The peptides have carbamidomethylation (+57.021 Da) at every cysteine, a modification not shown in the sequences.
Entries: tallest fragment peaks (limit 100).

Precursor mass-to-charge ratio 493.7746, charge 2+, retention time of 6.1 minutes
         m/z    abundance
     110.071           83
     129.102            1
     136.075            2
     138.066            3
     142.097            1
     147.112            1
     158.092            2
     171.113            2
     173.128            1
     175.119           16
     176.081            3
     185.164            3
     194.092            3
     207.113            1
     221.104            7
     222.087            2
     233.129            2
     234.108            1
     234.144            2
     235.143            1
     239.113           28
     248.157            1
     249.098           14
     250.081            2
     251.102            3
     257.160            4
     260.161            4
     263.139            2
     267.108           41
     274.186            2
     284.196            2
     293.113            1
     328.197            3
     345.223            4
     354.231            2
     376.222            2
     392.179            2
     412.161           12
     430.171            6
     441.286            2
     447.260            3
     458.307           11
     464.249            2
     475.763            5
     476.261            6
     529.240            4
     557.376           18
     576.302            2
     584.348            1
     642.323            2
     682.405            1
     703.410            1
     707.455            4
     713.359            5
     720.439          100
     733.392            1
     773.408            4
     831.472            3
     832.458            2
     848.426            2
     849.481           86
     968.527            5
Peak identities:
| m/z | ion |
|---|---|
| 720.439 | y6 |
| 849.481 | y7 |
| 110.071 | immonium H |
| 267.108 | b2 |
| 239.113 | a2 |
| 557.376 | y5 |
| 175.119 | y1 |
| 249.098 | b2-H2O |
| 412.161 | b3-H2O |
| 458.307 | y4 |
| 430.171 | b3 |
| 713.359 | b6 |
| 345.223 | y3 |
| 257.160 | y2-NH3 |
| 529.240 | b4 |
| 328.197 | y3-NH3 |
| 831.472 | y7-H2O |
| 447.260 | int YVLA |
| 263.139 | int YV |
| 158.092 | y1-NH3 |
| 642.323 | b5 |
| 376.222 | int YVL |
| 832.458 | y7-NH3 |
| 441.286 | y4-NH3 |
| 392.179 | int EYV |
| 136.075 | immonium Y |
| 274.186 | y2 |
| 284.196 | int VLA |
| 171.113 | int AV |
| 293.113 | int EY |
| 703.410 | y6-NH3 |
| 235.143 | int YV-CO |
Candidate: HEYVLAVR [99%]
Mods: none
Elemental formula: C45H71N13O12
Matched intensity: 86%
Bond coverage: 7 of 7
Measured neutral mass: 985.535 Da
Residues whose order the peaks leave open: none

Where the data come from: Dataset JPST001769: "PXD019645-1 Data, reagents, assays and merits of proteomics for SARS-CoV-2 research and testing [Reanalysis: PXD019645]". Peptides were generated by digestion with trypsin. The spectra were recorded on Orbitrap Fusion Lumos.